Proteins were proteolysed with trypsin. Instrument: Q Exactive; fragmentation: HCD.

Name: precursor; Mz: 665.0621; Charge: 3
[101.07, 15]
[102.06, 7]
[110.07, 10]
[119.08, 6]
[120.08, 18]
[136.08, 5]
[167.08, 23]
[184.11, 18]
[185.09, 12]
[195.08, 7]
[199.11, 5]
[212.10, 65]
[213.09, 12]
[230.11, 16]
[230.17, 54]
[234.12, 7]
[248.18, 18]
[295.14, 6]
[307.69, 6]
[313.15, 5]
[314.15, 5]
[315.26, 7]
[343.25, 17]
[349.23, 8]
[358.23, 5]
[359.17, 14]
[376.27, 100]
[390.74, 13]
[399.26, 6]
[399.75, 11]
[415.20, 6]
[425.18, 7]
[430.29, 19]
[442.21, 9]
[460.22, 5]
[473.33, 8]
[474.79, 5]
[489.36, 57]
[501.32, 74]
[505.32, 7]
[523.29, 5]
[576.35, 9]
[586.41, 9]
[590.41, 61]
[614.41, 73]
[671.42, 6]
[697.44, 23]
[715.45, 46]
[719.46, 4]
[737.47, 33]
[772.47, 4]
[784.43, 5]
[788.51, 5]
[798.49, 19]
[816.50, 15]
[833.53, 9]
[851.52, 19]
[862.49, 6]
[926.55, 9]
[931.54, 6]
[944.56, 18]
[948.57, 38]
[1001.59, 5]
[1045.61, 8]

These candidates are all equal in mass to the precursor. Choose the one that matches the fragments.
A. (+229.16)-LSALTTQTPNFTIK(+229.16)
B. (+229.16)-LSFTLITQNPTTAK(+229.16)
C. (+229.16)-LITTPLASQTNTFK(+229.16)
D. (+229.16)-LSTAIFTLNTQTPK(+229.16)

Answer: A
Count of matched b and y ions: 15 for A, 3 for B, 2 for C and 5 for D.

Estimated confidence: very high, 99%
Matched peaks:
ion	m/z
immonium Q	101.07
immonium F	120.08
int. PN-CO	184.11
int. TP	199.11
int. PN	212.10
int. TQ	230.11
tag ion	230.17
int. TPN-H2O	295.14
int. TPN	313.15
a1	315.26
b1	343.25
int. PNF	359.17
y1	376.27
b2	430.29
int. TPNF	460.22
a3	473.33
y6^2	474.79
y2	489.36
b3	501.32
a4	586.41
y3	590.41
b4	614.41
b5-H2O	697.44
b5	715.45
y4-H2O	719.46
y4	737.47
a6	788.51
b6-H2O	798.49
b6	816.50
y5	851.52
b7-H2O	926.55
y6-NH3	931.54
b7	944.56
y6	948.57
b8	1045.61